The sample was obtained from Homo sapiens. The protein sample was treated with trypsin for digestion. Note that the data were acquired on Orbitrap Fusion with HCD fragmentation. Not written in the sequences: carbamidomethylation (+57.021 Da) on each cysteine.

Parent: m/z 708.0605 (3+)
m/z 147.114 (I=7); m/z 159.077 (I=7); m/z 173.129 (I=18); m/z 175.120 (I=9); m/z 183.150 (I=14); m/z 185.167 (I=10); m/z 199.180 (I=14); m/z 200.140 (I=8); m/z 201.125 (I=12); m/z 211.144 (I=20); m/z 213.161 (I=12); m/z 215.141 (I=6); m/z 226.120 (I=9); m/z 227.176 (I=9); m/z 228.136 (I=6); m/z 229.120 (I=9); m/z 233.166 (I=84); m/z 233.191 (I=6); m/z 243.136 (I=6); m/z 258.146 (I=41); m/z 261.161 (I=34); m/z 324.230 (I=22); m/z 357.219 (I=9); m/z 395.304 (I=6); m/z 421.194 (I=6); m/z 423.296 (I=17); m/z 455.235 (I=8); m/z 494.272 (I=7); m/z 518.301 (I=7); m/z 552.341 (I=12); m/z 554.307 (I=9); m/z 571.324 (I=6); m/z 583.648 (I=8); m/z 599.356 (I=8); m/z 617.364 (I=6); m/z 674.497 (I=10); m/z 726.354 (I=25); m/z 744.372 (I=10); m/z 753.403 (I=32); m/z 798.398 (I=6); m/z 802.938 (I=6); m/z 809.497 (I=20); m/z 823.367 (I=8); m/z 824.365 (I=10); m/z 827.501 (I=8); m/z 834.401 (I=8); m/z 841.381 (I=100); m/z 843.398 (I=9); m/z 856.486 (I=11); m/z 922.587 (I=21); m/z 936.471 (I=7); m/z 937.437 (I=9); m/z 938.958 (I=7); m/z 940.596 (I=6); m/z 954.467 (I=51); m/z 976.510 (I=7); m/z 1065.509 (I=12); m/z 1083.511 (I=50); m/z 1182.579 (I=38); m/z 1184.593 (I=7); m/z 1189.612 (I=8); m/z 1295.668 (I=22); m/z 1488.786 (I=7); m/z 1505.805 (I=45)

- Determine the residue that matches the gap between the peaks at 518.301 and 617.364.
  gap=99.063; residue=valine (V); residue mass=99.068

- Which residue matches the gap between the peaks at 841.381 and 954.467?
  That is a gap of 113.086, so it matches leucine or isoleucine (L/I) (residue mass 113.084).

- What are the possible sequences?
  1. LFTGVVPILVELDGDVNGHK, 0.99

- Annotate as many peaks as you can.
  * 841.381 = y8
* 233.166 = a2
* 954.467 = y9
* 1083.511 = y10
* 1505.805 = y14
* 258.146 = internal-TGV
* 1182.579 = y11
* 261.161 = b2
* 753.403 = y14^2+
* 726.354 = y7
* 1295.668 = y12
* 324.230 = internal-PIL
* 922.587 = b9-H2O
* 211.144 = internal-PI
* 809.497 = b8-H2O
* 423.296 = internal-VPIL
* 199.180 = internal-IL-CO
* 183.150 = internal-PI-CO
* 1065.509 = y10-H2O
* 552.341 = internal-PILVE
* 213.161 = internal-LV
* 201.125 = internal-VE-CO
* 185.167 = internal-LV-CO
* 824.365 = y8-NH3
* 229.120 = internal-VE
* 937.437 = y9-NH3
* 227.176 = internal-IL
* 554.307 = y5
* 455.235 = y4
* 599.356 = b6-H2O
* 827.501 = b8
* 823.367 = y8-H2O
* 147.114 = y1
* 1488.786 = y14-NH3
* 518.301 = b5
* 159.077 = internal-TG
* 243.136 = internal-EL
* 617.364 = b6
* 215.141 = internal-EL-CO
* 802.938 = y15^2+
* 421.194 = y8^2+
* 940.596 = b9

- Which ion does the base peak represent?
  mz=841.381; ion=y8; description=the last 8 residues (DGDVNGHK), charge 1+

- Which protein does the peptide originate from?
  Green fluorescent protein (GFP, P42212, Aequorea victoria), residues 7 to 26.

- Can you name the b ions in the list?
  b2, b5, b6, b8 and b9.

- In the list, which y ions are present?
  y1, y4, y5, y7, y8, y9, y10, y11, y12, y14 and y15.